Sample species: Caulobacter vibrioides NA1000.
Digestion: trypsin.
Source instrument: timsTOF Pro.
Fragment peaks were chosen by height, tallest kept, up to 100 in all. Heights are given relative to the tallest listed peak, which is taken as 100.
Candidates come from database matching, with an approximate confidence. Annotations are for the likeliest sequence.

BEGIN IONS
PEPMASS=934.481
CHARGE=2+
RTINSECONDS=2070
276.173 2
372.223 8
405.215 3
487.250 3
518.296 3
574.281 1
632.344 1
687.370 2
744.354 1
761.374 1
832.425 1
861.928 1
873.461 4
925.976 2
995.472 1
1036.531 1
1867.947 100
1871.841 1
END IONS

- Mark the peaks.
  y3 372.223
y4 487.250
y5 574.281
y6 687.370
y8 873.461
y9 1036.531
b2 276.173
b3 405.215
b4 518.296
b5 632.344
b6 761.374
b7 832.425
b8 995.472
b6-NH3 744.354
parent-NH3^2+ 925.976
parent 1867.947

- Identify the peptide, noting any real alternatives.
  FKEINEAYSVLSDPQK
P(correct): 99%
Other possibilities: none in contention

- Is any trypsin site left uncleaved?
  1 altogether: after K2.

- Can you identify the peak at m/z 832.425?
  You are looking at b7 at m/z 832.425, which corresponds to the first 7 residues (FKEINEA), charge 1+.

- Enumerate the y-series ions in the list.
  y3, y4, y5, y6, y8 and y9.